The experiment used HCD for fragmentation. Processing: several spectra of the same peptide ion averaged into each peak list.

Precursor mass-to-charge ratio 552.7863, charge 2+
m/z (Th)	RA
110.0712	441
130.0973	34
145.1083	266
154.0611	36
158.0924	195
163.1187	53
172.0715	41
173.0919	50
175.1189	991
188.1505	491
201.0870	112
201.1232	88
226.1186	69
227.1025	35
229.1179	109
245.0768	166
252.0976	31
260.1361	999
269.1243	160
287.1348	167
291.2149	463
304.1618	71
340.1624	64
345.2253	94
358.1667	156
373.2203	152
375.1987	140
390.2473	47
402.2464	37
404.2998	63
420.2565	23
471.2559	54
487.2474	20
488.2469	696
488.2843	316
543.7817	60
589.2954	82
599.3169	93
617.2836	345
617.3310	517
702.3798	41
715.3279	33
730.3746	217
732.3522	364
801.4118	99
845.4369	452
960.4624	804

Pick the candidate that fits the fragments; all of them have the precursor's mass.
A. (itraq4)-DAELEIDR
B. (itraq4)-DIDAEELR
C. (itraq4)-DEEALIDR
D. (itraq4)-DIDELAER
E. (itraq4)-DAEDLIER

D, sequence (itraq4)-DIDELAER. Matched b and y fragment ions: 3 for A, 7 for B, 3 for C, 13 for D and 5 for E.

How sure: 0.99
Fragment annotation:
intact tag: 145.1083
y1-NH3: 158.0924
internal AE-CO: 173.0919
y1: 175.1189
internal AE: 201.0870
internal ID-CO: 201.1232
internal ID: 229.1179
internal DE: 245.0768
b1: 260.1361
y2-NH3: 287.1348
y2: 304.1618
a2: 345.2253
internal IDE: 358.1667
b2: 373.2203
y3: 375.1987
y4-NH3: 471.2559
b3: 488.2469
y4: 488.2843
precursor-H2O^2: 543.7817
a4: 589.2954
y5-H2O: 599.3169
b4: 617.2836
y5: 617.3310
a5: 702.3798
y6-NH3: 715.3279
b5: 730.3746
y6: 732.3522
b6: 801.4118
y7: 845.4369